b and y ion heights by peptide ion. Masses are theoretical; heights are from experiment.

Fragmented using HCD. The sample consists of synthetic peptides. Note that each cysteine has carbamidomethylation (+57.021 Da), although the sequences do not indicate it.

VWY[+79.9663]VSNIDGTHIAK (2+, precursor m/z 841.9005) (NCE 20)
147.113 : 12 [y1]; 218.150 : 17 [y2]; 286.155 : 23 [b2]; 529.185 : 100 [b3]; 628.253 : 29 [b4]; 699.327 : 71 [y12(2+)]; 741.389 : 69 [y7]; 792.366 : 21 [y13(2+)]; 829.328 : 19 [b6]; 942.412 : 43 [b7];
1055.548 : 72 [y10]; 1057.439 : 25 [b8]; 1154.616 : 52 [y11]; 1397.646 : 19 [y12]; 1536.688 : 18 [b13]

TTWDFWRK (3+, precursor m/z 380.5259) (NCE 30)
147.113 : 7 [y1]; 203.103 : 16 [b2]; 245.150 : 2 [y3(2+)]; 303.214 : 17 [y2]; 318.684 : 30 [y4(2+)]; 376.198 : 14 [y5(2+)]; 469.238 : 20 [y6(2+)]; 489.293 : 45 [y3]; 519.761 : 10 [y7(2+)]; 636.362 : 62 [y4];
751.389 : 100 [y5]; 937.468 : 5 [y6]

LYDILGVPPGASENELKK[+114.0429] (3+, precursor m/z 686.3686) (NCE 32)
261.156 : 14 [y1]; 277.155 : 6 [b2]; 389.251 : 7 [y2]; 392.182 : 21 [b3]; 502.335 : 5 [y3]; 505.266 : 5 [b4]; 593.807 : 11 [y10(2+)]; 631.377 : 2 [y4]; 642.333 : 100 [y11(2+)]; 675.371 : 3 [b6];
691.867 : 2 [y12(2+)]; 745.420 : 6 [y5]; 774.440 : 2 [b7]; 874.463 : 3 [y6]; 961.495 : 4 [y7]; 1032.532 : 2 [y8]; 1089.553 : 3 [y9]; 1186.606 : 12 [y10]; 1283.659 : 13 [y11]

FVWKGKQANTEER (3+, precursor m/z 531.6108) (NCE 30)
175.119 : 12 [y1]; 247.144 : 18 [b2]; 304.162 : 10 [y2]; 424.199 : 2 [y7(2+)]; 433.204 : 6 [y3]; 437.750 : 2 [b7(2+)]; 473.269 : 3 [b8(2+)]; 516.757 : 24 [y9(2+)]; 534.252 : 11 [y4]; 580.814 : 39 [b10(2+)];
618.340 : 2 [b5]; 648.295 : 13 [y5]; 673.844 : 100 [y11(2+)]; 719.332 : 15 [y6]; 723.378 : 14 [y12(2+)]; 847.390 : 8 [y7]; 975.485 : 2 [y8]; 1032.507 : 15 [y9]